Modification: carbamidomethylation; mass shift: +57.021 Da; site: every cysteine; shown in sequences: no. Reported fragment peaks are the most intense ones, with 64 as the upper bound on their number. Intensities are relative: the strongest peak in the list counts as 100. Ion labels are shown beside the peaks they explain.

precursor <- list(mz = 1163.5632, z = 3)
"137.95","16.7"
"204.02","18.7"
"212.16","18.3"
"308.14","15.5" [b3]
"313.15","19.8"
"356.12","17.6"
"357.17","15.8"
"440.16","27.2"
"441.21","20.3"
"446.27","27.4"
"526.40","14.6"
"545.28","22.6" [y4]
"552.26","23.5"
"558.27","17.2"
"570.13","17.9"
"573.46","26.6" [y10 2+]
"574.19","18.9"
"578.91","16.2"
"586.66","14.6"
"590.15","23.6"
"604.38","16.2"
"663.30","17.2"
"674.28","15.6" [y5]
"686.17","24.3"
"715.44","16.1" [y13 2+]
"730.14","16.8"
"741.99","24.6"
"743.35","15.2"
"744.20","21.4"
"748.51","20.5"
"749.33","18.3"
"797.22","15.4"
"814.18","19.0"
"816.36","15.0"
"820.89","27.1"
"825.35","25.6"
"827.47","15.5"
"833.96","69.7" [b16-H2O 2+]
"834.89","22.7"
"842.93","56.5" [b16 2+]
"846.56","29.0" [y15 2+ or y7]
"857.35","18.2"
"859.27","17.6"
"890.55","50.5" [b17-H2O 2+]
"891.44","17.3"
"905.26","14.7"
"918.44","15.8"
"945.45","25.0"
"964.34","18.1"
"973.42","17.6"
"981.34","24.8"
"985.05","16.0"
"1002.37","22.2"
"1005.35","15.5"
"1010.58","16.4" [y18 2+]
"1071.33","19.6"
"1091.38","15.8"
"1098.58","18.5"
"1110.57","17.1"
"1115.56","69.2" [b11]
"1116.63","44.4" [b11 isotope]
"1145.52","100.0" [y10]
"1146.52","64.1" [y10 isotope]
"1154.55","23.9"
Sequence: IPPPANPADQNPPCNTLYVGNLPSDATEQELR [90%]
PTMs: only the fixed ones
Precursor mass error: -0.0 ppm
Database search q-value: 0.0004
Taxon: Saccharomyces cerevisiae
Observed mass: 3487.668 Da
Order not fixed by the main ion series: I1-P3, P4-N11, P12-C14, N15-T16, L17-V19, G20-L22, P23-T27, Q29-R32

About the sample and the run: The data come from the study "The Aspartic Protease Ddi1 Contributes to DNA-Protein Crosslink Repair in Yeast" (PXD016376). Taxonomy: Saccharomyces cerevisiae. Sample conditions: material: chromatin fraction. The peptides come from proteins digested with trypsin. Instrument: Orbitrap Fusion, HCD. Low-resolution MS/MS; allow 0.5 m/z on fragment masses.